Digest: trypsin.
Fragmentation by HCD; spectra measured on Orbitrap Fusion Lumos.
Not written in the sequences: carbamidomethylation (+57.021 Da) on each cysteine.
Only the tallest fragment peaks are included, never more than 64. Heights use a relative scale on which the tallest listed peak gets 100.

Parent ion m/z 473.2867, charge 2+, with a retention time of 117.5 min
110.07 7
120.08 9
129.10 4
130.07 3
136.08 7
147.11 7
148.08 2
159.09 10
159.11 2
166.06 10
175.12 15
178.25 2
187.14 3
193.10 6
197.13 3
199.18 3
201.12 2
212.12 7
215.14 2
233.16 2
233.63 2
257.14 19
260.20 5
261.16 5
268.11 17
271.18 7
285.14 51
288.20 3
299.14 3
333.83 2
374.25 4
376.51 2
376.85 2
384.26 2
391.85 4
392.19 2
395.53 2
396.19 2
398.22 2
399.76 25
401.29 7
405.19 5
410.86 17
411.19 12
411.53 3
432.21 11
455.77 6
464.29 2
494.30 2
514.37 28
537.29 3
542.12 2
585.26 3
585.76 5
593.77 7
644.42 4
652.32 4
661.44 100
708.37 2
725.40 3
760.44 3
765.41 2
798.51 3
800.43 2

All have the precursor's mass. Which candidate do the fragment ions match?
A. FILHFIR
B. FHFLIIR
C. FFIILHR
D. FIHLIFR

B. How many b and y ions does each candidate match? 6 for A, 9 for B, 3 for C and 5 for D.

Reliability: 99%
Labelled peaks:
mz,ion
110.07,imm(H)
120.08,imm(F)
175.12,y1
233.16,int(FL-28)
257.14,a2
261.16,int(FL)
271.18,y2-17
285.14,b2
288.20,y2
374.25,int(FLI)
384.26,y3-17
398.22,int(HFL)
399.76,y6^2+
401.29,y3
432.21,b3
464.29,precursor-18^2+
514.37,y4
644.42,y5-17
661.44,y5
798.51,y6